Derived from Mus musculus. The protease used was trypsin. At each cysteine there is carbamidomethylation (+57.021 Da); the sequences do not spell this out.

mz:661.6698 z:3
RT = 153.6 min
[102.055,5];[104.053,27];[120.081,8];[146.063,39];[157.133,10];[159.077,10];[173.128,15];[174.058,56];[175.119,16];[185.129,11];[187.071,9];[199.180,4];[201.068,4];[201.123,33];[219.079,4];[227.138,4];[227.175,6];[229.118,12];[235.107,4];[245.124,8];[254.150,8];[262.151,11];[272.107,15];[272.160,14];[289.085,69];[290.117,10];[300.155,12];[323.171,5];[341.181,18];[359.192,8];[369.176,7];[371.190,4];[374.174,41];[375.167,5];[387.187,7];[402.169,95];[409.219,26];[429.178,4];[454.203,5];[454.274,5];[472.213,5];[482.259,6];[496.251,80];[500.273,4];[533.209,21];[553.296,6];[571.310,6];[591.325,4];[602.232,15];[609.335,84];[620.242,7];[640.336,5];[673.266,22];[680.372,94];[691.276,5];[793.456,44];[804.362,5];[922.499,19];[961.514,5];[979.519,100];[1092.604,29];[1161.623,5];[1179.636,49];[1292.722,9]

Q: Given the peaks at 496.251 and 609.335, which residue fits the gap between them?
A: Observed 113.084, residue mass 113.084, matched to leucine or isoleucine (L/I).

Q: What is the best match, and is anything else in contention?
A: (ac)-MDLMSALSLGELALSFSR (confident)

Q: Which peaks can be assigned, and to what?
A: 102.055 imm(E), 104.053 imm(M), 120.081 imm(F), 146.063 a1, 157.133 internal-AL-CO, 159.077 internal-SA, 173.128 internal-LS-CO, 174.058 b1, 175.119 y1, 185.129 internal-AL, 187.071 internal-GE, 201.068 internal-MS-H2O, 201.123 internal-LS, 219.079 internal-MS, 229.118 internal-DL, 235.107 internal-SF, 245.124 y2-NH3, 254.150 internal-SAL-H2O, 262.151 y2, 272.107 internal-MSA-H2O, 272.160 internal-SAL, 289.085 b2, 290.117 internal-MSA, 300.155 internal-LGE, 359.192 internal-SALS, 371.190 internal-GELA, 374.174 a3, 387.187 internal-SLGE, 402.169 b3, 409.219 y3, 496.251 y4, 533.209 b4, 591.325 y5-H2O, 602.232 b5-H2O, 609.335 y5, 620.242 b5, 673.266 b6-H2O, 680.372 y6, 691.276 b6, 793.456 y7, 804.362 b7, 922.499 y8, 961.514 y9-H2O, 979.519 y9, 1092.604 y10, 1161.623 y11-H2O, 1179.636 y11, 1292.722 y12

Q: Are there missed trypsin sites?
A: There are none.

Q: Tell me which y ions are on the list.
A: y1, y2, y3, y4, y5, y6, y7, y8, y9, y10, y11 and y12.

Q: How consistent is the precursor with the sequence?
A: Against the calculated m/z of 661.6690, the error is +1.2 ppm.

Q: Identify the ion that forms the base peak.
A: At m/z 979.519: y9, corresponding to the last 9 residues (GELALSFSR), charge 1+.